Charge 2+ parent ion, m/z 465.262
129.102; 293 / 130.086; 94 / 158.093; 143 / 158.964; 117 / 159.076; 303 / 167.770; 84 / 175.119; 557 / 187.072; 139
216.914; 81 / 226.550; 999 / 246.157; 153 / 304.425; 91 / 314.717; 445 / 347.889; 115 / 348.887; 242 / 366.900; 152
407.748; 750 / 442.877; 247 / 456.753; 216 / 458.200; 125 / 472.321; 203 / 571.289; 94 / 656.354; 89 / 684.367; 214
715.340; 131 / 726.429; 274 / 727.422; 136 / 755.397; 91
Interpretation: DADRLIAR - 99%
PTMs: none
Calculated mass: 928.5090 Da
Protein: Copper transport protein (FOMPIDRAFT_1113205, S8EK42)
Order not shown by the fragments: none
Identified fragments: 158.093 = y1-NH3; 159.076 = a2; 175.119 = y1; 187.072 = b2; 246.157 = y2; 314.717 = y5 2+; 407.748 = y7 2+; 456.753 = precursor-NH3 2+; 458.200 = b4; 472.321 = y4; 571.289 = b5; 684.367 = b6; 726.429 = y6-NH3; 755.397 = b7

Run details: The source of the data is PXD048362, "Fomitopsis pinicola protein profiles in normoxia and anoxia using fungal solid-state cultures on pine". The analysed material came from Fomitopsis pinicola. enzyme=trypsin. The instrument used was Orbitrap Exploris 480.